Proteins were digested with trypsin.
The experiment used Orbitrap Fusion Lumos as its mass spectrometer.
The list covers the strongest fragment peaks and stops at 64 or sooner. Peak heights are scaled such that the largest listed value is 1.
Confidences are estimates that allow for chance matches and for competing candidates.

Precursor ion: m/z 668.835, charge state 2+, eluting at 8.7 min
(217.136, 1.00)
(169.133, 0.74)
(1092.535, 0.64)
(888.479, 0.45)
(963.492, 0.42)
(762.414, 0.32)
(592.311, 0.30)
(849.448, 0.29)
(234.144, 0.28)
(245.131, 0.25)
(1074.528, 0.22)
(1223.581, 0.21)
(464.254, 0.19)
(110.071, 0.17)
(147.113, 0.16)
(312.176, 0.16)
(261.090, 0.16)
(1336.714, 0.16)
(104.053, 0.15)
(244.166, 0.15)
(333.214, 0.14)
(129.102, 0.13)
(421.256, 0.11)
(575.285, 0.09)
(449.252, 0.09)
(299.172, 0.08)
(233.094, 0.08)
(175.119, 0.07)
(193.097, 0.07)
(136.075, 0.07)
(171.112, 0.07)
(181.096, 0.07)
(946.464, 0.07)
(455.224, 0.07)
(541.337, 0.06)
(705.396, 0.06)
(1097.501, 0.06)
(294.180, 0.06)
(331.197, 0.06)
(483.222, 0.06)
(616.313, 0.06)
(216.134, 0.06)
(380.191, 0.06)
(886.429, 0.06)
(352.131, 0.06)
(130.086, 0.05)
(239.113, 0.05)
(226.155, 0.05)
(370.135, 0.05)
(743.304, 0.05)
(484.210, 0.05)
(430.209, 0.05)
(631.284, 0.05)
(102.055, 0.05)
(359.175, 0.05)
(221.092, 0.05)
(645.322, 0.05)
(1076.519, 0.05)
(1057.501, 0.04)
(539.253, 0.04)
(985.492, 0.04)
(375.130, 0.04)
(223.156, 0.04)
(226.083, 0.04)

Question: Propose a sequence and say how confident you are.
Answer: IMENSGIQMVSK - 99%

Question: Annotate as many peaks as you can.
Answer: imm. E = 102.06 | imm. M = 104.05 | y1-H2O = 129.10 | y1-NH3 = 130.09 | y1 = 147.11 | internal GI = 171.11 | y2-H2O = 216.13 | a2 = 217.14 | internal ME-CO = 233.09 | y2 = 234.14 | b2 = 245.13 | internal ME = 261.09 | internal GIQ = 299.17 | y3 = 333.21 | internal QMV = 359.18 | internal MEN = 375.13 | internal GIQM = 430.21 | y4 = 464.25 | y5-NH3 = 575.29 | y5 = 592.31 | y6 = 705.40 | y7 = 762.41 | y8 = 849.45 | y9-NH3 = 946.46 | y9 = 963.49 | y10-H2O = 1074.53 | y10 = 1092.54 | y11 = 1223.58

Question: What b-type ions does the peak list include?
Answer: b2.